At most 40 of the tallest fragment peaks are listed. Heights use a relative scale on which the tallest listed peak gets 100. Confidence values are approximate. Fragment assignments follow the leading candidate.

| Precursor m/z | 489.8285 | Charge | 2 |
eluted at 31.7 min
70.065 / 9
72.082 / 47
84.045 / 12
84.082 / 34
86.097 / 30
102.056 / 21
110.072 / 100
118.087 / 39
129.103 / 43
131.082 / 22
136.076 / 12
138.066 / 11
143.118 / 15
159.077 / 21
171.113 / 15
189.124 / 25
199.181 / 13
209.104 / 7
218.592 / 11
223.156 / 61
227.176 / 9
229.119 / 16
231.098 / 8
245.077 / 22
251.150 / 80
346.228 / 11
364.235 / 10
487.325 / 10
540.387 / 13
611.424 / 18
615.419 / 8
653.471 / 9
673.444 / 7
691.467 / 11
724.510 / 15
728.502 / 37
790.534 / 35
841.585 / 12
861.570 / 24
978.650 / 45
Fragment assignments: Imm-V at 72.082, Imm-K-NH3 at 84.082, Imm-L/I at 86.097, Imm-H at 110.072, y1 at 118.087, y2-H2O at 171.113, y2 at 189.124, internal LI-CO at 199.181, a2 at 223.156, internal LI at 227.176, b2 at 251.150, b3 at 364.235, y5 at 487.325, y6 at 615.419, b6-H2O at 673.444, b6 at 691.467, y7 at 728.502, b7 at 790.534, y8 at 841.585, b8 at 861.570, parent at 978.650
Putative IDs:
1. HLIKKAVAV: 0.99
Modifications: none
Chemical formula: C46H83N13O10
Precursor mass error: +3.9 ppm
Matched intensity: 69%
Backbone bonds with an ion: 7 of 8
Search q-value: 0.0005
Protein match: Small ribosomal subunit protein uS15 (RPS13, P62277)
Species: Homo sapiens

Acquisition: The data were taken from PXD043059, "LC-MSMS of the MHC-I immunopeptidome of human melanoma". This one is from Homo sapiens. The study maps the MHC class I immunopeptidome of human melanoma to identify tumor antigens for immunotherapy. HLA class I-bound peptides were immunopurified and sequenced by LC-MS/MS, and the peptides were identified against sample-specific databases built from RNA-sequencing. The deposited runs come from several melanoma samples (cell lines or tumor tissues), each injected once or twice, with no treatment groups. Sample details: extract: MHC class I immunoprecipitated peptides. Digestion enzyme: none used. Instrument of acquisition: orbitrap.